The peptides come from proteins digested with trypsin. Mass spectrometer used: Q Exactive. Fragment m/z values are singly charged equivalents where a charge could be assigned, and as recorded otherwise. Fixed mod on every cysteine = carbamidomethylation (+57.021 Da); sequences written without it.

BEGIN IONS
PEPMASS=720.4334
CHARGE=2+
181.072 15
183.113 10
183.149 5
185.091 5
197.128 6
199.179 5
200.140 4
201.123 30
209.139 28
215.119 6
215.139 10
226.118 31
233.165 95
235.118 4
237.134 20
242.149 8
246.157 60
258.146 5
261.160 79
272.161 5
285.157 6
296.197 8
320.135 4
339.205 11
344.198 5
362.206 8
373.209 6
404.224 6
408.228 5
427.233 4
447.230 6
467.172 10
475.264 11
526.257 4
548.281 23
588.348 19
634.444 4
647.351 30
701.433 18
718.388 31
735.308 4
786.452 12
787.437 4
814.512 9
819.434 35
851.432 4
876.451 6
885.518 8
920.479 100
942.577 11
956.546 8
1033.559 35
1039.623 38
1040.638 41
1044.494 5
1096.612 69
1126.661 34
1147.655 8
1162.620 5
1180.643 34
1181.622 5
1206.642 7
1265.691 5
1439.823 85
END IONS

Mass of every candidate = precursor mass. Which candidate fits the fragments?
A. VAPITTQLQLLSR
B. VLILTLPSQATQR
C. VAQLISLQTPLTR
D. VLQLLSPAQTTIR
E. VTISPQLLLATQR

E
Ion matches (b and y): 0 for A, 2 for B, 0 for C, 1 for D and 9 for E.

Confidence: 99%
What each peak is: 404.224 = y3; 475.264 = y4; 588.348 = y5; 701.433 = y6; 814.512 = y7; 942.577 = y8; 1039.623 = y9; 1126.661 = y10; 201.123 = b2; 183.113 = b2-H2O; 296.197 = b3-H2O